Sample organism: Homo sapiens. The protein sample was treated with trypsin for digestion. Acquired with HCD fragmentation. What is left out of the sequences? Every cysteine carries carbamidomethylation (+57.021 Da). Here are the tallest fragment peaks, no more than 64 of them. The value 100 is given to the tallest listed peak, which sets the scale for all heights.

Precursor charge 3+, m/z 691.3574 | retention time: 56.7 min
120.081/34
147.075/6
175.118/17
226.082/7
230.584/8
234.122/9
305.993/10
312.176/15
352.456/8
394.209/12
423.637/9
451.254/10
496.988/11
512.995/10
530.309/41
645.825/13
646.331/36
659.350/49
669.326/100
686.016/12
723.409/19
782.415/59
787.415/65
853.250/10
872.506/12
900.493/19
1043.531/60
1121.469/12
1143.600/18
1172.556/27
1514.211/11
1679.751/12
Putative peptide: RM[+15.9949]LIEQLENFLDEIHR
Est. probability: 0.99
Other candidates: n/a
Modifications: oxidation on M2 | Elemental formula: C90H146N26O28S | Calculated monoisotopic mass: 2071.0521 Da | Matched intensity: 71% | Source protein: Integrator complex subunit 6 (INTS6, Q9UL03) | Position in protein: 861-876 | Protein's organism: Homo sapiens | Precursor neutral mass: 2071.050 Da | Order not shown by the fragments: R1-I4, N9-F10, D12-I14
Annotated peaks: immonium F at 120.08, y1 at 175.12, y2 at 312.18, b6^2 at 394.21, b4 at 530.31, b10^2 at 645.83, b5 at 659.35, y5 at 669.33, b6-CH4SO at 723.41, y6 at 782.42, b6 at 787.42, b7 at 900.49, y8 at 1043.53, y9 at 1172.56